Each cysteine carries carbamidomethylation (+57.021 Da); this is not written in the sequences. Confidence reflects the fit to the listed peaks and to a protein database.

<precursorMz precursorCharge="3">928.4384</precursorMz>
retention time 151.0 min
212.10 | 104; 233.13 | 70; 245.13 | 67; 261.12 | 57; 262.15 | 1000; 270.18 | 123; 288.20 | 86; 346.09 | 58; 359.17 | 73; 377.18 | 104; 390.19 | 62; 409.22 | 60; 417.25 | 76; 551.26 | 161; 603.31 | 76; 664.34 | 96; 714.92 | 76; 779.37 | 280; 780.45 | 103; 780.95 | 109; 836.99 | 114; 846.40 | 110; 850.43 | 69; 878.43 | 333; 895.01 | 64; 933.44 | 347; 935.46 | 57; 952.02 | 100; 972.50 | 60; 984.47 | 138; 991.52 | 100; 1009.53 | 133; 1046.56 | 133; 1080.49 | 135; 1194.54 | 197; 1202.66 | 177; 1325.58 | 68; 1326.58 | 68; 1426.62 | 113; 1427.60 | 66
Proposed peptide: LGVLGDWENPYLTMNFSNEADELR - 90%
Error: +0.9 ppm
Share of listed intensity explained: 28%
Bonds covered: 11 of 23
Protein: Isoleucine--tRNA ligase (ileS, Q1LJB8)
Species: Cupriavidus metallidurans
Measured neutral mass: 2782.293 Da
Ions assigned: 933.44 (y8), 1194.54 (y10), 984.47 (b9), 1080.49 (y9), 270.18 (b3), 1426.62 (y12), 846.40 (y7), 288.20 (y2), 417.25 (y3), 603.31 (y5), 1326.58 (y23-H2O++), 1325.58 (y11)

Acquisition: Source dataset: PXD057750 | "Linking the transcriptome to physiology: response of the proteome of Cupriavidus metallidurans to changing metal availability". The analysed material came from Cupriavidus metallidurans CH34. Digestion was done with trypsin. Fragmentation was carried out by HCD, with Orbitrap Exploris 480 as the instrument.